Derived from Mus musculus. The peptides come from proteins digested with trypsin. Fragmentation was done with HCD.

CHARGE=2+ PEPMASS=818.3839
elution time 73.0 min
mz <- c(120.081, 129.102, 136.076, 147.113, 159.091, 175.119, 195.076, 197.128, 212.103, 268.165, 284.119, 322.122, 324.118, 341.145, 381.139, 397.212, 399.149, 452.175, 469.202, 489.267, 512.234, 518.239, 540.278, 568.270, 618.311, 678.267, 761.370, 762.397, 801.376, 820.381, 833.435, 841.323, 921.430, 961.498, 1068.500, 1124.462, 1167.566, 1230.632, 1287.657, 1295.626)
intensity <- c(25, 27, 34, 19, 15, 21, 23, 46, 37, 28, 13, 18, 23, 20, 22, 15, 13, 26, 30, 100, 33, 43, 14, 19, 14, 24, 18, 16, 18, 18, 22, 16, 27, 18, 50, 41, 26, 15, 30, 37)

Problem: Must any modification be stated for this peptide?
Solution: Yes. Modification list: oxidation on W9.

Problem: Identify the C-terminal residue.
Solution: That is lysine (K).

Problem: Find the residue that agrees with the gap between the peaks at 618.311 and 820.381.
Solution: Observed difference: 202.070. Matching residue: tryptophan (W) with oxidation. Residue mass: 202.074.

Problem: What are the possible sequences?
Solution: NPEGAVFTW(ox)EPSTGK (strong)

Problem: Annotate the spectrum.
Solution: imm F at 120.081, y1-H2O at 129.102, y1 at 147.113, imm W at 159.091, b2-NH3 at 195.076, b2 at 212.103, b3-NH3 at 324.118, b3 at 341.145, b4-NH3 at 381.139, b5-NH3 at 452.175, b5 at 469.202, y5 at 489.267, a6 at 540.278, b6 at 568.270, y6 at 618.311, y14 2+ at 761.370, y7 at 820.381, y8 at 921.430, y9 at 1068.500, y10 at 1167.566, y12 at 1295.626

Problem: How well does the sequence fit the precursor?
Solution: Error in ppm: -2.7 (calculated m/z 818.3861).

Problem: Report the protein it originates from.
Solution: Ig alpha chain C region (P01878), residues 145 to 159; it is shared, with other genes numbering 4.

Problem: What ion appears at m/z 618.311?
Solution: The identity of the m/z 618.311 peak is y6: the last 6 residues (EPSTGK), charge 1+.